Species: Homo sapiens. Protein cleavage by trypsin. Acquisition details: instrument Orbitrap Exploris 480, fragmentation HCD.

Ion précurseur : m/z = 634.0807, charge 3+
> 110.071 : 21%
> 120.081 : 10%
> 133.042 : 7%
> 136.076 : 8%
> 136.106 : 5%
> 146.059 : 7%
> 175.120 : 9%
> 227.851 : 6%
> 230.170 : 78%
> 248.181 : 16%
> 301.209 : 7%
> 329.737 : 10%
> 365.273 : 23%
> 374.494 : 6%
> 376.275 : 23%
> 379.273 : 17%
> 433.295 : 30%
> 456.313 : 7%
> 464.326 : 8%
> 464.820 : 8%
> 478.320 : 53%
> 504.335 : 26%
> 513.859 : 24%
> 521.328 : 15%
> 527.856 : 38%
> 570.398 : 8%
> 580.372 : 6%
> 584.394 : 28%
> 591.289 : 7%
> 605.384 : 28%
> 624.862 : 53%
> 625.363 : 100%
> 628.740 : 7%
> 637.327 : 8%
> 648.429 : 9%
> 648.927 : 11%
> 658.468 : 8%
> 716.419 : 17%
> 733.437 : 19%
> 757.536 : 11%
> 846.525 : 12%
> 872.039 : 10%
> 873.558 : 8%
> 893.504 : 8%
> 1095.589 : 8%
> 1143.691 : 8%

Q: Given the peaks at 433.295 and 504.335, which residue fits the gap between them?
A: Delta = 71.040; match: alanine (A) (residue mass 71.037).

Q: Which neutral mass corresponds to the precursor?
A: The m/z less the proton mass (1.00728), all multiplied by 3, is 1899.220 Da.

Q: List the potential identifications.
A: (+229.16)-AK(+229.16)VPTVLQTAGK(+229.16)
Reliability: high, 99%

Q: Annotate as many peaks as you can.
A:
230.170: whole tag
301.209: b1
329.737: b2(2+)
376.275: y1
379.273: b3(2+)
433.295: y2
478.320: b5(2+)
504.335: y3
527.856: b6(2+)
584.394: b7(2+)
605.384: y4
648.429: b8(2+)
648.927: b8(2+) 13C
658.468: b2
716.419: y5-NH3
733.437: y5
757.536: b3
846.525: y6
1143.691: y9

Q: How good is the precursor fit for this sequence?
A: From the calculated m/z, 634.0781, an error of +4.0 ppm follows.

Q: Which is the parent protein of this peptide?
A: Retinol-binding protein 3 (RBP3, P10745), residues 935 to 946.

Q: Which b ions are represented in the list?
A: b1, b2, b3, b5, b6, b7 and b8.